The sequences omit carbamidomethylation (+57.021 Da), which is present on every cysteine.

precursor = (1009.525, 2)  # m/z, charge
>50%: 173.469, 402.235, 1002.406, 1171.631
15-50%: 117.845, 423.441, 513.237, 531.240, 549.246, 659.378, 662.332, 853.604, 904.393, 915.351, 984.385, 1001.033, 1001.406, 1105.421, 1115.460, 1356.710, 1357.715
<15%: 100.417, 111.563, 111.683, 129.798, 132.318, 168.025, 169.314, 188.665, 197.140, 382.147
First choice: SSSSSLIGQGPASSIGSLPSAK (tentative)
Precursor neutral mass: 2017.035 Da
Peak annotations: {"y4": 402.24, "y13": 1171.63, "y7": 659.38, "y15 13C": 1357.72, "b7": 662.33, "y15": 1356.71, "b6-H2O": 531.24, "b6": 549.25}

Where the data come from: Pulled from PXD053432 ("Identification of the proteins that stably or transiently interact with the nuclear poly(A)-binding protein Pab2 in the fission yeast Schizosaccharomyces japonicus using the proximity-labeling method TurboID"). Sample species: Schizosaccharomyces japonicus. Recorded for this sample: material: vegetative cells; genotype: Pab2-TurboID fusion; treatment: bait: Pab2-TurboID proximity labeling; extract: streptavidin enrichment of biotinylated proteins. enzyme=trypsin. Measured on Orbitrap Fusion (HCD).